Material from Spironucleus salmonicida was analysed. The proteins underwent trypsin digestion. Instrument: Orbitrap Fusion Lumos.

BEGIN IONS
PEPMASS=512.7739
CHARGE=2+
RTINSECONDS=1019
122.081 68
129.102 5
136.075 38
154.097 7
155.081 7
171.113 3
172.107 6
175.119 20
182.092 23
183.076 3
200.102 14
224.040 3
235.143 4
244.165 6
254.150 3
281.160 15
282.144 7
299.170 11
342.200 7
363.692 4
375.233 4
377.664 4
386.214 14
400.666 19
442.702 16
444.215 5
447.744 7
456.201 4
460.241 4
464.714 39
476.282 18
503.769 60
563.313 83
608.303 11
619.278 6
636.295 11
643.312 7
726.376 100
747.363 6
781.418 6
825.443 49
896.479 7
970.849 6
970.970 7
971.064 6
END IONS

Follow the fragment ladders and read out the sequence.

At charge 2+, a precursor m/z of 512.7739 gives a neutral mass of 1023.533 Da.

y series read C-terminus first; origin at water plus a proton (19.018):
y1 175.119: +156.101 = R
y3 375.233: +200.114 = a gap that fits L/I + S, or T + V (order open)
y4 476.282: +101.049 = T
y5 563.313: +87.031 = S
y6 726.376: +163.063 = Y
y7 825.443: +99.067 = V
y8 896.479: +71.036 = A
Step from the last y ion to MH+: 128.06 = Q

b series | from N-terminus | start H+ (1.007):
b2 200.102: +199.095 = a gap that fits A + Q (order open)
b3 299.170: +99.068 = V

Sequence with mass gaps: QAVYST[200.114 Da]R.

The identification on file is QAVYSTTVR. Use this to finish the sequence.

TV weighs 200.116, for the gap of 200.114.
The peptide's calculated mass is 1023.535 Da.

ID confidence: 99%
Fragment matches: [(175.119, "y1"), (375.233, "y3"), (476.282, "y4"), (563.313, "y5"), (726.376, "y6"), (363.692, "y6++"), (825.443, "y7"), (896.479, "y8"), (200.102, "b2"), (299.170, "b3"), (182.092, "b2-H2O"), (183.076, "b2-NH3"), (281.160, "b3-H2O"), (282.144, "b3-NH3"), (172.107, "a2"), (503.769, "prec-H2O++"), (171.113, "internal AV"), (136.075, "imm(Y)")]